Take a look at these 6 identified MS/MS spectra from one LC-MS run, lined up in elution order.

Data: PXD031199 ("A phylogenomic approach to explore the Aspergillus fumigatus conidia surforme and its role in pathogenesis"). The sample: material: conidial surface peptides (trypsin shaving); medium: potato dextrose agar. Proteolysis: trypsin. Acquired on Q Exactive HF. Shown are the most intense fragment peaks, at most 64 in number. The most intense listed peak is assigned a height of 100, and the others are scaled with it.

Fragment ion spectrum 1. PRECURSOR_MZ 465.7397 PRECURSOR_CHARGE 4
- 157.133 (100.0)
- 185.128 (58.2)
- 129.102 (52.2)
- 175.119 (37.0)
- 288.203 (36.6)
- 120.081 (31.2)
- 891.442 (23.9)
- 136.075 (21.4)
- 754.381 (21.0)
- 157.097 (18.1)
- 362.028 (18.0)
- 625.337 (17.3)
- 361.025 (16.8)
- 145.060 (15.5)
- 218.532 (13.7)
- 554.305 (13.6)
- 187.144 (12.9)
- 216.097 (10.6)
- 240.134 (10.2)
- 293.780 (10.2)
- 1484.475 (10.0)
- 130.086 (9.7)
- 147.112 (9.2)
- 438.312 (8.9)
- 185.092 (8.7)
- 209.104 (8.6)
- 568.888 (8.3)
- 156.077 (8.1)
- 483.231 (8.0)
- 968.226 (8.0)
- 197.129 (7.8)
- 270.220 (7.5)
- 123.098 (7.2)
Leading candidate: AIVPSGASTGQHEAHELR
Estimated confidence: 0.90
Modified residues: none; Matched intensity: 58%; Bonds covered: 7 of 17; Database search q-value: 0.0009
Explained peaks: 157.133 a2 | 185.128 b2 | 175.119 y1 | 288.203 y2 | 891.442 y7 | 754.381 y6 | 157.097 internal-PS-CO | 625.337 y5 | 145.060 internal-SG | 554.305 y4 | 216.097 internal-SGA | 185.092 internal-PS | 209.104 internal-AH | 197.129 internal-VP

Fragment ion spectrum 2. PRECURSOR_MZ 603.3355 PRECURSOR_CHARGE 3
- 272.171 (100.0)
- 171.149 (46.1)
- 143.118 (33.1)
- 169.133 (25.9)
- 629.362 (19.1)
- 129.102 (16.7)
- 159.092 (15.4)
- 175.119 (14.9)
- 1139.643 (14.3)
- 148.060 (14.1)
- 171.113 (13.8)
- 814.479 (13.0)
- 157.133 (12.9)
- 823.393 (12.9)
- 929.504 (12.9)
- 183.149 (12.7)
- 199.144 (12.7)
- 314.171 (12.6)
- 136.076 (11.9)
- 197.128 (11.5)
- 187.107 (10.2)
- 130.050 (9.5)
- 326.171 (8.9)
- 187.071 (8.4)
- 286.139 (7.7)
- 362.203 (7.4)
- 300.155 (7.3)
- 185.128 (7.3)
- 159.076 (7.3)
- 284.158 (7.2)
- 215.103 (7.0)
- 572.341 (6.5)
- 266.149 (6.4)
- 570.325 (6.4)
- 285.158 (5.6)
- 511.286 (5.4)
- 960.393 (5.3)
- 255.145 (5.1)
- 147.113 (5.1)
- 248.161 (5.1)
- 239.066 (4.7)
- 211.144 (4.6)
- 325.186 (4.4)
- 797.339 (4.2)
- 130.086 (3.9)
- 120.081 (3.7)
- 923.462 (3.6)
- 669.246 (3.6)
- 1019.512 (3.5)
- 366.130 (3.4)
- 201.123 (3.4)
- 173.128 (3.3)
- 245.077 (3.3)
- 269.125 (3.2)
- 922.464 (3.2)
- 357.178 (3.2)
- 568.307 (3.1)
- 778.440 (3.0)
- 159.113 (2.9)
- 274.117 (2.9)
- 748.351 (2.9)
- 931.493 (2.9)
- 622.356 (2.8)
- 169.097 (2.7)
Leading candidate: VVDALGNPIDGKGPINTK
Estimated confidence: 0.99
Modified residues: none; Matched intensity: 36%; Bonds covered: 10 of 17; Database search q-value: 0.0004
Explained peaks: 171.149 a2 | 629.362 y6 | 129.102 y1-H2O | 1139.643 y11 | 814.479 y8 | 929.504 y9 | 199.144 b2 | 314.171 b3 | 326.171 internal-PID | 286.139 internal-VDA | 362.203 y3 | 300.155 internal-DAL | 572.341 y5 | 570.325 y11^2 | 285.158 internal-LGN | 511.286 internal-PIDGK | 147.113 y1 | 248.161 y2 | 325.186 internal-NPI | 130.086 y1-NH3 | 269.125 internal-GNP | 357.178 internal-DALG | 568.307 internal-PIDGKG

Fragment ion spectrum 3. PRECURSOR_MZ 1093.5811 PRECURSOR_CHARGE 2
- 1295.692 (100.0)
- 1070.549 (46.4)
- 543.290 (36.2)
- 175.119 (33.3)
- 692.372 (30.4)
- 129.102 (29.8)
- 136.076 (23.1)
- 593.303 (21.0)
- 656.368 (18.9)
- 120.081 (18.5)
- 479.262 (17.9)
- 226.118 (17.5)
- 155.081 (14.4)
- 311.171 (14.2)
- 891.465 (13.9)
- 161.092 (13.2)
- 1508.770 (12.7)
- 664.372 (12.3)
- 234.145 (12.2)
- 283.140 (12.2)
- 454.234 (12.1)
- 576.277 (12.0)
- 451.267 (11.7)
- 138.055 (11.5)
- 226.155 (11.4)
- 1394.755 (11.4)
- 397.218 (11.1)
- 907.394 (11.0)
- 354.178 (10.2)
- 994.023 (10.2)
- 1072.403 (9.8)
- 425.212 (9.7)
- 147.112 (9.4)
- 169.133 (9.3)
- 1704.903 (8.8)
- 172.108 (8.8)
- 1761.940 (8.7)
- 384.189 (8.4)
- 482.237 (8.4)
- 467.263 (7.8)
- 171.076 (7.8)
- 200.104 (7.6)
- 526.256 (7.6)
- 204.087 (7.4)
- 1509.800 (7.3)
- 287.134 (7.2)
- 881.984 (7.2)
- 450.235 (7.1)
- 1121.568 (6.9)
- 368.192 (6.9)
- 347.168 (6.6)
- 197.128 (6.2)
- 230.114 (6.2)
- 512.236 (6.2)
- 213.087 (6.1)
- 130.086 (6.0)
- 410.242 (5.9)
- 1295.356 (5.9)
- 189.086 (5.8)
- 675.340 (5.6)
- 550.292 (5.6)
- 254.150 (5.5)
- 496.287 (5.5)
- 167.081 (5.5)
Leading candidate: AGAPGAGPVNVPKPTSELPVGDR
Estimated confidence: 0.99
Modified residues: none; Matched intensity: 63%; Bonds covered: 11 of 22; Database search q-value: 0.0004
Explained peaks: 1295.692 y12 | 1070.549 y10 | 543.290 y5 | 175.119 y1 | 692.372 b16-H2O^2 | 656.368 y6 | 479.262 internal-PGAGPV | 226.118 internal-GAP | 155.081 internal-PG | 311.171 internal-PVN | 891.465 b11 | 161.092 internal-TS-CO | 283.140 internal-GAPG | 226.155 internal-PK | 1394.755 y13 | 397.218 a6 | 354.178 b5 | 994.023 y20^2 | 425.212 b6 | 169.133 internal-PV-CO | 1704.903 y16 | 172.108 a3 | 1761.940 y17 | 482.237 b7 | 171.076 internal-TS-H2O | 200.104 b3 | 526.256 y5-NH3 | 368.192 internal-GPVN | 347.168 y3 | 197.128 internal-PV | 410.242 internal-PVNV | 189.086 internal-TS | 550.292 b13-NH3^2 | 254.150 internal-GPV

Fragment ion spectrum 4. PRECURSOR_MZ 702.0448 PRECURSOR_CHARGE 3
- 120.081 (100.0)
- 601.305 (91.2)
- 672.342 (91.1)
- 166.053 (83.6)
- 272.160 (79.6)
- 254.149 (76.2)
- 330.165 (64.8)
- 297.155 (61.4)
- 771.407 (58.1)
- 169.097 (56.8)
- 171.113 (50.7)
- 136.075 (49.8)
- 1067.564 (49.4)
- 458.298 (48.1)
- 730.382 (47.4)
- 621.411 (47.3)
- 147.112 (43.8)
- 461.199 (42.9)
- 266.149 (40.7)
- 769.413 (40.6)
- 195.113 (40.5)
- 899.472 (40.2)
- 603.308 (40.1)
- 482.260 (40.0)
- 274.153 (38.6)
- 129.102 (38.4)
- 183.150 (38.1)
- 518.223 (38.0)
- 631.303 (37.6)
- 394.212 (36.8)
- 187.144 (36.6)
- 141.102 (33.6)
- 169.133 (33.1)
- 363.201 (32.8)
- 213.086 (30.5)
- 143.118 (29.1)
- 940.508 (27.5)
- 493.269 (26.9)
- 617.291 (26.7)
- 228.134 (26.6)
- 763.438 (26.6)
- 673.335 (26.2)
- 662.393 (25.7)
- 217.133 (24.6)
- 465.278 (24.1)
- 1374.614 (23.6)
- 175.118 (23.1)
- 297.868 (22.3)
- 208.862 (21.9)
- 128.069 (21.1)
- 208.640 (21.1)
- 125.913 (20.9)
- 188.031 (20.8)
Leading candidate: VPAYEGIPIPPAQVAPQNSR
Estimated confidence: 0.90
Modified residues: none; Matched intensity: 33%; Bonds covered: 9 of 19; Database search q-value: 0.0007
Explained peaks: 601.305 y5 | 672.342 y6 | 297.155 internal-PAQ | 771.407 y7 | 136.075 imm(Y) | 1067.564 y10 | 730.382 b7 | 461.199 internal-PAYE | 266.149 internal-PPA | 899.472 y8 | 518.223 internal-PAYEG | 169.133 a2 | 940.508 b9 | 617.291 b6 | 175.118 y1

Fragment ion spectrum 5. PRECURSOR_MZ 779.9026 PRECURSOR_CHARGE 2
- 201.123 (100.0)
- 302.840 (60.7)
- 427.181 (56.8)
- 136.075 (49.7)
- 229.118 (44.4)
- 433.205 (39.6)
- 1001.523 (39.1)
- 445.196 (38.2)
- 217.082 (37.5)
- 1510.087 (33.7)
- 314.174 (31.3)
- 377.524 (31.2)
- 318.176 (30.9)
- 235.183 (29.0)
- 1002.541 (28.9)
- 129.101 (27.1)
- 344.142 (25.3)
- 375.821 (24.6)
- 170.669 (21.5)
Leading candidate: DLDTIAAIEALDNGK
Estimated confidence: 0.90
Modified residues: none; Matched intensity: 59%; Bonds covered: 6 of 14; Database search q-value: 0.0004
Explained peaks: 201.123 a2 | 427.181 b4-H2O | 229.118 b2 | 433.205 y4 | 1001.523 y10 | 445.196 b4 | 217.082 internal-DT | 318.176 y3 | 129.101 y1-H2O | 344.142 b3

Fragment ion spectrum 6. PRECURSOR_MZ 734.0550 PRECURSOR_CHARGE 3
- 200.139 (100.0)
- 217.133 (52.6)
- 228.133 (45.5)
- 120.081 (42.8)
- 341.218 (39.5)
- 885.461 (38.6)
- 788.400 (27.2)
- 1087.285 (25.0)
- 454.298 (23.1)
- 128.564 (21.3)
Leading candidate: NILIATGSEATPFPGLNIDEK
Estimated confidence: 0.90
Modified residues: none; Matched intensity: 76%; Bonds covered: 5 of 20; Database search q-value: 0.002
Explained peaks: 200.139 a2 | 228.133 b2 | 120.081 imm(F) | 341.218 b3 | 885.461 y8 | 788.400 y7 | 454.298 b4